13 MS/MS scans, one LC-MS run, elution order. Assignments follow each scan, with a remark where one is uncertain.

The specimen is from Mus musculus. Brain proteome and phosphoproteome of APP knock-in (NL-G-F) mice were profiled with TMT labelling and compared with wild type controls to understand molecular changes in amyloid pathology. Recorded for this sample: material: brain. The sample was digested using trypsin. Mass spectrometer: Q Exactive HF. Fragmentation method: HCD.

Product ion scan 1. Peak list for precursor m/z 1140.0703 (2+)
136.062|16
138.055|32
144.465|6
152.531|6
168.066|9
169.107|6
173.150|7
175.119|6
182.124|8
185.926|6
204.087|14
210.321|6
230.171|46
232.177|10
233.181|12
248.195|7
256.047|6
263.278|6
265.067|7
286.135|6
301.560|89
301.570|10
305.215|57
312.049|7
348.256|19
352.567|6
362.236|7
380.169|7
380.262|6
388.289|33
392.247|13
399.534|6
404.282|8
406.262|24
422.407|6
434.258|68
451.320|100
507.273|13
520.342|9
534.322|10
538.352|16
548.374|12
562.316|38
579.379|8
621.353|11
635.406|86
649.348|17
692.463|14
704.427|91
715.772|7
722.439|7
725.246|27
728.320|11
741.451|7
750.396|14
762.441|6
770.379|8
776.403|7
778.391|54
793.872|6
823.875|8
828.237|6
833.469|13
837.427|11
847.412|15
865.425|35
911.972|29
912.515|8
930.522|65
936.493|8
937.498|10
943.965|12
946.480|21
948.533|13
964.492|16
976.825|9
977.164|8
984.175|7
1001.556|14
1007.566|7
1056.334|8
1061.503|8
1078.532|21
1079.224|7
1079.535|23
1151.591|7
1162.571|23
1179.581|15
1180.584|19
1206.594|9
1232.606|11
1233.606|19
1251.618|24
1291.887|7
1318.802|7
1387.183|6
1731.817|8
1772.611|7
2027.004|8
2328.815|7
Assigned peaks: {"305.215": "whole tag", "406.262": "a1+", "434.258": "b1+", "451.320": "y1+", "520.342": "y2-H2O+", "534.322": "a2+", "538.352": "y2+", "562.316": "b2+", "621.353": "a3+", "635.406": "y3+", "649.348": "b3+", "704.427": "y4-H3PO4+", "750.396": "a4+", "778.391": "b4+", "833.469": "y5-H3PO4+", "837.427": "a5+", "847.412": "b5-H2O+", "865.425": "b5+", "930.522": "y6-H3PO4+", "936.493": "a6+", "937.498": "a6+ M+1", "946.480": "b6-H2O+", "964.492": "b6+", "1001.556": "y7-H3PO4+", "1061.503": "b7-NH3+", "1078.532": "b7+", "1079.535": "b7+ M+1", "1151.591": "a8+", "1179.581": "b8+", "1180.584": "b8+ M+1", "1232.606": "b9-H2O+", "1233.606": "b9-H2O+ M+1"}
Candidate: [TMTpro]-EQSESVNTAPES[Phospho]PSK[TMTpro] isolated at M+1 (90%)

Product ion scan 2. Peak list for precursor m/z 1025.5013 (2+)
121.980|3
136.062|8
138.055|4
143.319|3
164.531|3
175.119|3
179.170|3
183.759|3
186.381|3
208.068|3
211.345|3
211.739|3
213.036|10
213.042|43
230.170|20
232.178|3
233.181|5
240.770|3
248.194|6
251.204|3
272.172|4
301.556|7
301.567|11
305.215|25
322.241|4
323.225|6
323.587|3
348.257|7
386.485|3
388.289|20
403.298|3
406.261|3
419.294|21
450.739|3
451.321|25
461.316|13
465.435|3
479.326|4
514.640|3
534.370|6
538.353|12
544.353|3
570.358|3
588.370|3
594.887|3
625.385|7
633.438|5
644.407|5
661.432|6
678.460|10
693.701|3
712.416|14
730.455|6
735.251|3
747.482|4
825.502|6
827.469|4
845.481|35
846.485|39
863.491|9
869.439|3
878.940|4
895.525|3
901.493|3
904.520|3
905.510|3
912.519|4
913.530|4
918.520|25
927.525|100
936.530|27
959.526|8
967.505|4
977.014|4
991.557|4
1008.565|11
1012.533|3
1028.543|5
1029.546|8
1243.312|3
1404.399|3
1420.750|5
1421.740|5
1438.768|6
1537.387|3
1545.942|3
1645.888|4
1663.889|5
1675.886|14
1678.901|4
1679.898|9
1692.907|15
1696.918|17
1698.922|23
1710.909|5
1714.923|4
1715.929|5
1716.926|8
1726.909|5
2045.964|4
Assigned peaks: {"305.215": "whole tag", "451.321": "y1+", "461.316": "b1+", "534.370": "a2+", "538.353": "y2+", "544.353": "b2-H2O+", "625.385": "y3+", "633.438": "a3+", "644.407": "b3-NH3+", "661.432": "b3+", "712.416": "y4+", "730.455": "b4-H3PO4+", "825.502": "y5+", "845.481": "b5-H3PO4+", "846.485": "b5-H3PO4+ M+1", "959.526": "b6-H3PO4+", "1008.565": "y7-H3PO4+"}
Candidate: [TMTpro]-RTVS[Phospho]DNS[Phospho]LSSSK[TMTpro] isolated at M+1 (95%)

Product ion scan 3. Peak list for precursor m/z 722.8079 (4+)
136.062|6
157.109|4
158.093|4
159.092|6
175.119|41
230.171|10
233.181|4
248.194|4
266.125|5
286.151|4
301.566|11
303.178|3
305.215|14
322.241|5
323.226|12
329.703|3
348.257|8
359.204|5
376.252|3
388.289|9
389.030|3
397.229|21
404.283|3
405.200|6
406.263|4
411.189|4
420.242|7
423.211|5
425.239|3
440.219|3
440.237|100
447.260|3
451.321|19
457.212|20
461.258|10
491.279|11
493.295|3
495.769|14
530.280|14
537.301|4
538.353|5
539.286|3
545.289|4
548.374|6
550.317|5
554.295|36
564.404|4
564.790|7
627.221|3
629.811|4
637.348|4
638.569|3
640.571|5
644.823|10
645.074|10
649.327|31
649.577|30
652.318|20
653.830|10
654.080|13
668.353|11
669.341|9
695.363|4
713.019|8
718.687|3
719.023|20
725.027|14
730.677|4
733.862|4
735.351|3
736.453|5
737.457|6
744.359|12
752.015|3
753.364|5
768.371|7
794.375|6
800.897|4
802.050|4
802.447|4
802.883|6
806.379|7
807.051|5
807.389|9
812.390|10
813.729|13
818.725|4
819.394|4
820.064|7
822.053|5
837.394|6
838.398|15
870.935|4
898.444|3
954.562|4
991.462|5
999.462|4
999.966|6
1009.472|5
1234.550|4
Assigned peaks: {"157.109": "y1-H2O+", "158.093": "y1-NH3+", "159.092": "W immonium", "175.119": "y1+", "286.151": "y2-NH3+", "303.178": "y2+", "305.215": "whole tag", "397.229": "b5++", "406.263": "b1+", "411.189": "y6-NH3++", "423.211": "y3-NH3+", "440.237": "y3+", "461.258": "b6++", "493.295": "b2+", "495.769": "b7-H3PO4++", "545.289": "y8-H2O++", "550.317": "b3+", "554.295": "y8++", "637.348": "b4+", "652.318": "y5+", "669.341": "y10++", "733.862": "y11++", "768.371": "y12-H3PO4++", "838.398": "y6+"}
Candidate: [TMTpro]-TSGSRQS[Phospho]S[Phospho]S[Phospho]ETELRWPDHQR (95%)

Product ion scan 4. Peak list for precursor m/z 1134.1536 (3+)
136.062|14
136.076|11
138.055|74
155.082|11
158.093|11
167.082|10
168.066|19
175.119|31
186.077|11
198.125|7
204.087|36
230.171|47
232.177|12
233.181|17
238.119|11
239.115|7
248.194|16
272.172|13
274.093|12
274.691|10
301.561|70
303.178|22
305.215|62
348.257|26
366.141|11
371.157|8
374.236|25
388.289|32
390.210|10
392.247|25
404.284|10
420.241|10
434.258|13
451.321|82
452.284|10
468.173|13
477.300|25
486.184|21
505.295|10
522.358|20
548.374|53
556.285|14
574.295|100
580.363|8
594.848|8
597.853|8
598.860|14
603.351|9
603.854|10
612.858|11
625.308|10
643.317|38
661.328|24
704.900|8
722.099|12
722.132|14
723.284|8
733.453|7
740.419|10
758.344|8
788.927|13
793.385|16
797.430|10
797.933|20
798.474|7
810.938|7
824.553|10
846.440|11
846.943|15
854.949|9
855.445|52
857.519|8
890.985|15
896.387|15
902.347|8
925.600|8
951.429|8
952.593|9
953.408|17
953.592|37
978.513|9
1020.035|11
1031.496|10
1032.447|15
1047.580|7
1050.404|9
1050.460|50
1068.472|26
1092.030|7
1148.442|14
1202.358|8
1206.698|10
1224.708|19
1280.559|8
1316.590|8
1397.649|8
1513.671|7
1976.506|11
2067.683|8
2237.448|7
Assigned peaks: {"158.093": "y1-NH3+", "175.119": "y1+", "303.178": "y2+", "305.215": "whole tag", "371.157": "int. PGTD", "390.210": "y3+", "392.247": "b1+", "477.300": "b3++", "486.184": "int. PGTDD", "556.285": "y5-H2O+", "574.295": "y5+", "603.854": "b6-H2O++", "612.858": "b6++", "643.317": "y6-H3PO4+", "723.284": "y6-H2O+", "740.419": "b9++", "758.344": "y7-H3PO4+", "788.927": "b10-H2O++", "797.933": "b10++", "824.553": "b2+", "846.440": "b11-H2O++", "846.943": "b11-H2O++ M+1", "855.445": "b11++", "925.600": "a3+", "953.592": "b3+", "978.513": "b13++", "1020.035": "b14-H3PO4++", "1206.698": "b6-H2O+", "1224.708": "b6+"}
Candidate: [TMTpro]-SK[TMTpro]EPSSPGTDDVFT[Phospho]PGSS[Phospho]DS[Phospho]PSSQR (50%); or [TMTpro]-SK[TMTpro]EPSSPGTDDVFT[Phospho]PGS[Phospho]SDS[Phospho]PSSQR (40%)
Same sequence; the site is what is uncertain.

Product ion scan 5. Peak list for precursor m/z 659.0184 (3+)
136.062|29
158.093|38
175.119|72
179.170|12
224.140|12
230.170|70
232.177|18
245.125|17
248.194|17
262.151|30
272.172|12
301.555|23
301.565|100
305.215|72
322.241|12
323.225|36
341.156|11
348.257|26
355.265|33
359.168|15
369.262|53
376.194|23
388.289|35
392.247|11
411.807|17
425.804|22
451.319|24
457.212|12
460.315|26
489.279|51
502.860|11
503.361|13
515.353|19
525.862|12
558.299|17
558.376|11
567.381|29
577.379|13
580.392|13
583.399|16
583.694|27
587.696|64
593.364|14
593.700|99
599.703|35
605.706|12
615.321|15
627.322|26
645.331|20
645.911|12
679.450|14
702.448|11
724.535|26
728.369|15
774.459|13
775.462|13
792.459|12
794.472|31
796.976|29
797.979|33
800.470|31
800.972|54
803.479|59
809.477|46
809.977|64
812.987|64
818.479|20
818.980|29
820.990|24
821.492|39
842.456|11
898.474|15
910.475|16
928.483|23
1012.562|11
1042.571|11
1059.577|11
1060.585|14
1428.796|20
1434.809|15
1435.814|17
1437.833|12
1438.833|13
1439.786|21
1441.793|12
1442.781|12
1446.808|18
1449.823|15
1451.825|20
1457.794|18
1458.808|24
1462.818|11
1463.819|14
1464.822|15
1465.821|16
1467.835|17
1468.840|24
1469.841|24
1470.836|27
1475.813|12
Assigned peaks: {"158.093": "y1-NH3+", "175.119": "y1+", "245.125": "y2-NH3+", "262.151": "y2+", "305.215": "whole tag", "359.168": "y3-NH3+", "369.262": "b1++", "376.194": "y3+", "425.804": "b2++", "460.315": "b3-H3PO4++", "489.279": "y4+", "558.299": "y5-H3PO4+", "567.381": "b5-H3PO4++", "645.331": "y6-H3PO4+"}
Candidate: [TMTpro]-K[TMTpro]LS[Phospho]LTSS[Phospho]LNSR isolated at M+1 (45%); or [TMTpro]-K[TMTpro]LSLT[Phospho]SS[Phospho]LNSR isolated at M+1 (40%); or [TMTpro]-K[TMTpro]LS[Phospho]LTS[Phospho]SLNSR isolated at M+1 (5%)
Same sequence; the site is what is uncertain.

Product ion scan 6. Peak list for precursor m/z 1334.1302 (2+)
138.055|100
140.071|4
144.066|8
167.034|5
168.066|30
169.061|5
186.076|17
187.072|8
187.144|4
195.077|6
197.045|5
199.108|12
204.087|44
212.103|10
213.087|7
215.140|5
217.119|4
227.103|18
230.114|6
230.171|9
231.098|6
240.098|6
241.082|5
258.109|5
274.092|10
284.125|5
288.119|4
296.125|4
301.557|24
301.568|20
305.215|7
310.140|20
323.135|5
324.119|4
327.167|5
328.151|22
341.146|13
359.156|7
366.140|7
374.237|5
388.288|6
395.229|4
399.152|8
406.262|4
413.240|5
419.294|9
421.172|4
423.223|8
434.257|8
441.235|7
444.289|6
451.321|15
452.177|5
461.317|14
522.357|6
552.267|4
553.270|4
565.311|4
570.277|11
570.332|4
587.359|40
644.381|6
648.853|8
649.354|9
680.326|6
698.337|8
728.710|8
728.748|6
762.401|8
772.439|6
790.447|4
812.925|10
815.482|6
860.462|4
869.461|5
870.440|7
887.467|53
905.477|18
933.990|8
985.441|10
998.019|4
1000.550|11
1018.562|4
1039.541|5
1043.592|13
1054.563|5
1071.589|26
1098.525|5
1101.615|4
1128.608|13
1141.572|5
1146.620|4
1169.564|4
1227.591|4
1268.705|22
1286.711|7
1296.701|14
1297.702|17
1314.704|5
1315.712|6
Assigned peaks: {"199.108": "y2-H2O+", "212.103": "int. GAT-H2O", "217.119": "y2+", "230.114": "int. GAT", "240.098": "int. EGA-H2O", "258.109": "int. EGA", "288.119": "int. TEG", "305.215": "whole tag", "310.140": "int. PET-H2O", "327.167": "y4-H2O+", "328.151": "int. PET", "341.146": "int. EQT-H2O", "359.156": "int. EQT", "441.235": "int. PETL", "461.317": "b1+", "570.277": "int. PETLE", "587.359": "b3-H3PO4+", "644.381": "b4-H3PO4+", "648.853": "b11-H3PO4++", "649.354": "b11-H3PO4++ M+1", "698.337": "int. PETLEQ", "772.439": "b5-H3PO4+", "887.467": "b6-H3PO4+", "985.441": "b6+", "1000.550": "b7-H3PO4+", "1071.589": "b8-H3PO4+", "1098.525": "b7+", "1128.608": "b9-H3PO4+", "1141.572": "a8+", "1169.564": "b8+", "1296.701": "b11-H3PO4+", "1297.702": "b11-H3PO4+ M+1"}
Candidate: [TMTpro]-RGS[Phospho]GQDLAGPAPETLEQTEGATP isolated at M+1 (75%); or other (25%)

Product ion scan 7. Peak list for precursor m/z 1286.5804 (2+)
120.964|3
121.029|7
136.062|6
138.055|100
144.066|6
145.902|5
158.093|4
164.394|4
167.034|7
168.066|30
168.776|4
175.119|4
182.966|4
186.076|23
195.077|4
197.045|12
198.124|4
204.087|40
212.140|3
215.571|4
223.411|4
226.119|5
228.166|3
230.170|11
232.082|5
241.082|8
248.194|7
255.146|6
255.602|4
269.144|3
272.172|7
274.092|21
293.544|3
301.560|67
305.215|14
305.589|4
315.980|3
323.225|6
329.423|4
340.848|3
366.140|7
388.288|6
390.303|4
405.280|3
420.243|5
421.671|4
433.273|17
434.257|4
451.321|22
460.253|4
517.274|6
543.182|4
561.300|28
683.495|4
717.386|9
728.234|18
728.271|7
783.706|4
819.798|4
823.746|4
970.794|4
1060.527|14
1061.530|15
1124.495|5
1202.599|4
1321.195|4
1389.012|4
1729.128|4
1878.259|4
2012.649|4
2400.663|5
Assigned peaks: {"158.093": "y1-NH3+", "175.119": "y1+", "255.146": "y2-NH3+", "272.172": "y2+", "305.215": "whole tag", "405.280": "a1+", "433.273": "b1+", "460.253": "y4+", "561.300": "y5+", "717.386": "b5-H3PO4+", "1060.527": "y10+", "1061.530": "y10+ M+1"}
Candidate: [TMTpro]-QGTGS[Phospho]LSES[Phospho]SIPSISDTSTPR isolated at M+1 (20%); or [TMTpro]-QGTGS[Phospho]LSESS[Phospho]IPSISDTSTPR isolated at M+1 (20%); or [TMTpro]-QGTGS[Phospho]LS[Phospho]ESSIPSISDTSTPR isolated at M+1 (10%); or [TMTpro]-QGT[Phospho]GSLSES[Phospho]SIPSISDTSTPR isolated at M+1 (5%); or other (45%)
Same sequence; the site is what is uncertain.

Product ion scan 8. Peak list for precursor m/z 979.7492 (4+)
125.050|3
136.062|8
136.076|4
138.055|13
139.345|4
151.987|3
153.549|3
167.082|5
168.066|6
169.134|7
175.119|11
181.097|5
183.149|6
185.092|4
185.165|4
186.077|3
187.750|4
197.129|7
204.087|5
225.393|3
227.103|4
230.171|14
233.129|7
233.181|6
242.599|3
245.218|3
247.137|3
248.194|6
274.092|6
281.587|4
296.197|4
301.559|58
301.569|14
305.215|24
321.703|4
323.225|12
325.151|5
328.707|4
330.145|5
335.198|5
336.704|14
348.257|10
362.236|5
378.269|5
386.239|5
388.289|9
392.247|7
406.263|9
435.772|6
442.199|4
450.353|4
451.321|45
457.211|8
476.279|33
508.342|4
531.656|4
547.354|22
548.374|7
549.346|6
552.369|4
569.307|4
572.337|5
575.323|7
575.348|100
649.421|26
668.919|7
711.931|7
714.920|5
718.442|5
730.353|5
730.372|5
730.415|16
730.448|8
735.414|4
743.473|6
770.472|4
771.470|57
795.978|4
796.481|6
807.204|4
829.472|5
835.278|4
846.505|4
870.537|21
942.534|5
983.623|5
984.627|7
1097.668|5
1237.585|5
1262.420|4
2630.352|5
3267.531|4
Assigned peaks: {"136.076": "Y immonium", "169.134": "int. VP-CO", "197.129": "int. VP", "296.197": "int. VPV", "305.215": "whole tag", "362.236": "b1+", "451.321": "y1+", "476.279": "b2+", "547.354": "a3+", "552.369": "y2+", "575.348": "b3+", "649.421": "y3+", "711.931": "y8-H3PO4++", "718.442": "y4-H3PO4+", "743.473": "a5+", "771.470": "b5+", "795.978": "y10-H3PO4++", "796.481": "y10-H3PO4++ M+1", "846.505": "y5-H3PO4+", "870.537": "b6+", "983.623": "b7+", "984.627": "b7+ M+1", "1097.668": "b8+"}
Candidate: [TMTpro]-GNVPVVLNNPYSENEQS[Phospho]PASGK[TMTpro]QS[Phospho]PTK[TMTpro] isolated at M+2 (75%); or [TMTpro]-GNVPVVLNNPYS[Phospho]ENEQSPASGK[TMTpro]QS[Phospho]PTK[TMTpro] isolated at M+2 (10%); or [TMTpro]-GNVPVVLNNPY[Phospho]SENEQSPASGK[TMTpro]QS[Phospho]PTK[TMTpro] isolated at M+2 (5%)
Same sequence; the site is what is uncertain.

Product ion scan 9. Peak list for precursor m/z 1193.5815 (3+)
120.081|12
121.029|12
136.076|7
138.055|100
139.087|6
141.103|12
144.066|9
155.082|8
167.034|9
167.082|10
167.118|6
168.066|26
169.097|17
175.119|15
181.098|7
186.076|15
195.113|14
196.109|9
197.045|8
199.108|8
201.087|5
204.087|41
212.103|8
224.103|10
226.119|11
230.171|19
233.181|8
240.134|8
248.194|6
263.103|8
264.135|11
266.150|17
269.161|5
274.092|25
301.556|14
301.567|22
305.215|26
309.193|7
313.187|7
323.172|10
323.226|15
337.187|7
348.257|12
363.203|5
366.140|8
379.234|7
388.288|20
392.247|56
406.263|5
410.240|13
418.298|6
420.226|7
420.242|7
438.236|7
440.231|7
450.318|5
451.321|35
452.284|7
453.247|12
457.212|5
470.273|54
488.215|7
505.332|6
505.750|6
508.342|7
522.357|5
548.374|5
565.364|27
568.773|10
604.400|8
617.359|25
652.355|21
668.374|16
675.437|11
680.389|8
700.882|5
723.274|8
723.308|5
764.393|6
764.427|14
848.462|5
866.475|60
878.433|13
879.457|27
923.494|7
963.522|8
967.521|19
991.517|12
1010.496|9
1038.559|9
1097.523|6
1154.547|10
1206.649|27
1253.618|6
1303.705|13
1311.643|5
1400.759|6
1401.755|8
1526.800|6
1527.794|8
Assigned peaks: {"120.081": "F immonium", "175.119": "y1+", "226.119": "int. PGA", "240.134": "int. PAA", "266.150": "int. PPA", "305.215": "whole tag", "337.187": "int. PPAA", "363.203": "int. PPPA", "392.247": "b1+", "438.236": "int. PPAAT", "453.247": "y4-NH3+", "470.273": "y4+", "488.215": "int. PGAFD", "617.359": "b4+", "652.355": "y13++", "668.374": "y6+", "700.882": "y14++", "764.427": "b5+", "848.462": "y8-H2O+", "866.475": "y8+", "879.457": "b6+", "967.521": "y9+", "1010.496": "b7+", "1038.559": "y10+", "1097.523": "b8+", "1154.547": "b9+", "1206.649": "y12+", "1253.618": "b10+", "1303.705": "y13+", "1400.759": "y14+", "1401.755": "y14+ M+1", "1526.800": "y16-H3PO4+", "1527.794": "y16-H3PO4+ M+1"}
Candidate: [TMTpro]-SPGAFDMSGVGGSLAESVGS[Phospho]PPPAATPTPTPPTR isolated at M+1 (65%); or [TMTpro]-SPGAFDMSGVGGS[Phospho]LAESVGSPPPAATPTPTPPTR isolated at M+1 (25%); or [TMTpro]-SPGAFDMSGVGGSLAES[Phospho]VGSPPPAATPTPTPPTR isolated at M+1 (10%)
Same sequence; the site is what is uncertain.

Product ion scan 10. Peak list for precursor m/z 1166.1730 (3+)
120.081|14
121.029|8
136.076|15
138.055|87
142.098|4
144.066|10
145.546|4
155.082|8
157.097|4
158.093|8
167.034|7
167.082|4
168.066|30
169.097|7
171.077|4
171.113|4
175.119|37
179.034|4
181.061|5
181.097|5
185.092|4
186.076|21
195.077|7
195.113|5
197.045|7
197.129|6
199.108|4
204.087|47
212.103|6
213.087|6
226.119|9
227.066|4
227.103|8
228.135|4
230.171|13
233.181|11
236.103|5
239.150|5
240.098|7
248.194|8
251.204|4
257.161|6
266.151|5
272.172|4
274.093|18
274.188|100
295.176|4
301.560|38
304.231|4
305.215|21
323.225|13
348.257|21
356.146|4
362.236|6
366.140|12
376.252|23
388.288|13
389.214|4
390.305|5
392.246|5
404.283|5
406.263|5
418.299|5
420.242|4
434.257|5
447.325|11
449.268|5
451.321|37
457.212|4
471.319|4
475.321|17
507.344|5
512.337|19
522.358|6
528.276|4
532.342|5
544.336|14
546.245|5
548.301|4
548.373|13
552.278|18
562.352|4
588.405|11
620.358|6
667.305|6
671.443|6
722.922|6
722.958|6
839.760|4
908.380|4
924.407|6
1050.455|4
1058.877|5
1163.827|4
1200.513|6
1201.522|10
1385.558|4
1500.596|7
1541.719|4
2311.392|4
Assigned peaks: {"120.081": "F immonium", "136.076": "Y immonium", "158.093": "y1-NH3+", "175.119": "y1+", "195.113": "y3++", "257.161": "y2-NH3+", "274.188": "y2+", "305.215": "whole tag", "348.257": "a1+", "356.146": "int. PEE", "376.252": "b1+", "389.214": "y3+", "447.325": "a2+", "475.321": "b2+", "544.336": "b7-H3PO4++", "552.278": "y4+", "588.405": "b3+", "667.305": "y5+", "671.443": "b4-CH4SO+", "924.407": "y7+", "1200.513": "y9+", "1201.522": "y9+ M+1"}
Candidate: [TMTpro]-AVLM[Oxidation]IRT[Phospho]PEELEDDS[Phospho]DFEQEDYDVR isolated at M+2 (90%)

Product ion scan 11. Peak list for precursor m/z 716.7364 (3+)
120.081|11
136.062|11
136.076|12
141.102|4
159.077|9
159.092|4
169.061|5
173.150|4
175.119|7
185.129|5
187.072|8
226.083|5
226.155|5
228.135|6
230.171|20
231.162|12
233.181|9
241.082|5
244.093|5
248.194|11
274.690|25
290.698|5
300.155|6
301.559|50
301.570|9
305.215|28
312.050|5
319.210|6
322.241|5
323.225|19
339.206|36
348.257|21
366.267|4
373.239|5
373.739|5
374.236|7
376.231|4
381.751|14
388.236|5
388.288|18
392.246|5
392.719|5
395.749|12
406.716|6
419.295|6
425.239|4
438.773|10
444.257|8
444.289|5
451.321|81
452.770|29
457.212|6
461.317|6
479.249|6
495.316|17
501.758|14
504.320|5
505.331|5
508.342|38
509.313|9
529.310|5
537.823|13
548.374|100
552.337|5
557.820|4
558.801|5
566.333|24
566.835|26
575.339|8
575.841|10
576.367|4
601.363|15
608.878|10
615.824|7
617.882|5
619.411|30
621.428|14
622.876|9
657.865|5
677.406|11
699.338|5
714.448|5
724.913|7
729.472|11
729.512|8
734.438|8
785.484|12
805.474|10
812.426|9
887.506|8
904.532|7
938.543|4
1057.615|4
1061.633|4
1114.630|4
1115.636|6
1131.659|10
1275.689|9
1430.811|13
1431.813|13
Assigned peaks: {"120.081": "F immonium", "228.135": "int. LGG", "231.162": "b1++", "274.690": "y2++", "300.155": "int. IAD", "305.215": "whole tag", "339.206": "b3-H3PO4++", "395.749": "b4-H3PO4++", "451.321": "y1+", "452.770": "b5-H3PO4++", "461.317": "b1+", "501.758": "b5++", "509.313": "b6-H3PO4++", "537.823": "b7-H3PO4++", "548.374": "y2+", "566.333": "b8-H3PO4++", "566.835": "b8-H3PO4++ M+1", "619.411": "y3+", "622.876": "b9-H3PO4++", "677.406": "b3-H3PO4+", "734.438": "y4+", "805.474": "y5+", "904.532": "b5-H3PO4+", "1131.659": "b8-H3PO4+", "1430.811": "b11-H3PO4+", "1431.813": "b11-H3PO4+ M+1"}
Candidate: [TMTpro]-RFS[Phospho]LNLGGIADAPK[TMTpro] isolated at M+1 (99%)

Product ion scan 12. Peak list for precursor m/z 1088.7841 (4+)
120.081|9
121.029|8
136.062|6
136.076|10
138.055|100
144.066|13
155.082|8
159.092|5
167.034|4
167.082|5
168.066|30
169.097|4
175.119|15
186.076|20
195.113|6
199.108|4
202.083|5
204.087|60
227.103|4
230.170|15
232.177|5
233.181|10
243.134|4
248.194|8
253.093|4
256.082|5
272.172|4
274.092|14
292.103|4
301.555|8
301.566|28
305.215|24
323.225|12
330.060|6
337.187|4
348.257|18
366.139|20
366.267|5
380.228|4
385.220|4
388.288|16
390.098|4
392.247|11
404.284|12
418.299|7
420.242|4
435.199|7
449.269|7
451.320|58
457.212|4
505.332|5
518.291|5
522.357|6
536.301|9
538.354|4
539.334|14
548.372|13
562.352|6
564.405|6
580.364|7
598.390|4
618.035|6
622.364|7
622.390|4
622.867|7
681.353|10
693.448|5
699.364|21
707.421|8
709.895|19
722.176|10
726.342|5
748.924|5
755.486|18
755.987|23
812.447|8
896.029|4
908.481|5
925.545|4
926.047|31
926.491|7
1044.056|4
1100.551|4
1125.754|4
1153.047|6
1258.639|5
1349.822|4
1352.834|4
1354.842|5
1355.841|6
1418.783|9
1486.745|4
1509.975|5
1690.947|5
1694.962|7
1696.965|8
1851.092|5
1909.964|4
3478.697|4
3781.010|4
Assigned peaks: {"136.076": "Y immonium", "159.092": "W immonium", "305.215": "whole tag", "385.220": "int. DIR", "392.247": "b1+", "449.269": "b2+", "451.320": "y1+", "518.291": "b3-H2O+", "536.301": "b3+", "681.353": "b4-H2O+", "699.364": "b4+", "726.342": "int. PEDIRD", "755.486": "y7++", "755.987": "y7++ M+1", "812.447": "b5+", "908.481": "b6-H2O+", "926.047": "y10++", "926.491": "b6+", "1100.551": "b8+", "1125.754": "y4+", "1509.975": "y7+", "1851.092": "y10+"}
Candidate: [TMTpro]-SGSYLNSSINS[Phospho]AWS[Phospho]EHSLDPEDIRDELK[TMTpro]K[TMTpro] isolated at M+2 (15%); or [TMTpro]-SGSYLNSSIN[Deamidated]S[Phospho]AWS[Phospho]EHSLDPEDIRDELK[TMTpro]K[TMTpro] isolated at M+1 (10%); or [TMTpro]-SGSYLNSSINSAWS[Phospho]EHS[Phospho]LDPEDIRDELK[TMTpro]K[TMTpro] isolated at M+2 (10%); or [TMTpro]-SGSYLNS[Phospho]S[Phospho]INSAWSEHSLDPEDIRDELK[TMTpro]K[TMTpro] isolated at M+2 (10%); or other (55%)

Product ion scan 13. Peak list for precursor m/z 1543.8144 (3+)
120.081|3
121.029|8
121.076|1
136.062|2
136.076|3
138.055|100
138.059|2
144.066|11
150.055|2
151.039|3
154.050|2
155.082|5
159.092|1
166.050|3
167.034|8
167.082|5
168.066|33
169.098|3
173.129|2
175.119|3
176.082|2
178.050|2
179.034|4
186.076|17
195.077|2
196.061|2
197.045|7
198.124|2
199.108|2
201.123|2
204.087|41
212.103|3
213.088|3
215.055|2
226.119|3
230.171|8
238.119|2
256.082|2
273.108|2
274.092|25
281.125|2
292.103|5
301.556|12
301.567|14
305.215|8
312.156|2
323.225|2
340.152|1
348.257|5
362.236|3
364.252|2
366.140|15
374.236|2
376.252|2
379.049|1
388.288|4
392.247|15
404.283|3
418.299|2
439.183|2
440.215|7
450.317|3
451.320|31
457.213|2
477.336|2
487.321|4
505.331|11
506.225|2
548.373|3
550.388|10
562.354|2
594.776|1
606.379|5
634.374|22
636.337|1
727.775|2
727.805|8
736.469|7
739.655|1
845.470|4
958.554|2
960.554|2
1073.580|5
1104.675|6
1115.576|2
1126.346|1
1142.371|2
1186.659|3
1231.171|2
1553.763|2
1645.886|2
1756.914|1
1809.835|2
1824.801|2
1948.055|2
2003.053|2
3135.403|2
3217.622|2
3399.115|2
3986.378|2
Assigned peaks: {"159.092": "W immonium", "212.103": "int. PGG", "305.215": "whole tag", "364.252": "a1+", "392.247": "b1+", "439.183": "int. PPED", "440.215": "int. PGGID", "451.320": "y1+", "477.336": "a2+", "487.321": "b2-H2O+", "505.331": "b2+", "550.388": "y2+", "606.379": "a3+", "634.374": "b3+", "736.469": "y3+", "845.470": "b6+", "958.554": "b7+", "1073.580": "b8+", "1104.675": "y7+", "1186.659": "b9+"}
Candidate: [TMTpro]-SIEPGGIDITLSSSLPQAGDS[Phospho]PPEDNK[TMTpro]EPGTLWVK[TMTpro] isolated at M+2 (40%); or [TMTpro]-SIEPGGIDIT[Phospho]LSSSLPQAGDSPPEDNK[TMTpro]EPGTLWVK[TMTpro] isolated at M+2 (15%); or [TMTpro]-SIEPGGIDITLS[Phospho]SSLPQAGDSPPEDNK[TMTpro]EPGTLWVK[TMTpro] isolated at M+2 (10%); or [TMTpro]-SIEPGGIDITLSSS[Phospho]LPQAGDSPPEDNK[TMTpro]EPGTLWVK[TMTpro] isolated at M+2 (10%); or other (25%)
Same sequence; the site is what is uncertain.